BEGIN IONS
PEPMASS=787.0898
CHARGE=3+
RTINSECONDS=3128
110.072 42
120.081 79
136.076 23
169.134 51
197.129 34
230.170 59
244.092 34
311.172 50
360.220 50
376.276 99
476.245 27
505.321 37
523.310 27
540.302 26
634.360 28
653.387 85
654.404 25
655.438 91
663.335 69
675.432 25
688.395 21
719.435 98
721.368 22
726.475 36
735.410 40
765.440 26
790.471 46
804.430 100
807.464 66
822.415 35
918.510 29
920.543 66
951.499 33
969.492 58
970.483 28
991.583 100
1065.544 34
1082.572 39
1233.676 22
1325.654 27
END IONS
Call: [TMT6plex]-AGFSETFLNEMIAPVM[Oxidation]K[TMT6plex]
Chance of being right: 99%
Mods: a TMT 6/10/11-plex tag on the N-terminus, oxidation on M16 and a TMT 6/10/11-plex tag on K17; Error: +4.5 ppm; Bond coverage: 9 of 16; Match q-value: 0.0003; Protein: Prenylcysteine oxidase 1 (Pcyox1, Q99ML5); Location: 206-222; Organism: Rattus norvegicus; Neutral mass: 2358.248 Da
Peak annotations: 120.081 imm. F | 230.170 cleaved tag | 360.220 y4(2+) | 376.276 y1 | 523.310 y2 | 655.438 y4-CH4SO | 719.435 y4 | 721.368 b5 | 726.475 y5-CH4SO | 790.471 y5 | 822.415 b6 | 969.492 b7 | 1082.572 b8 | 1325.654 b10

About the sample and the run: Sample source (organism): Rattus norvegicus. Recorded for this sample: material: adenohypophysis; multiplexed conditions: negative control and GnRH (gonadorelin) treated. Enzyme: trypsin. Tandem mass spectra were obtained on Q Exactive HF by means of HCD fragmentation.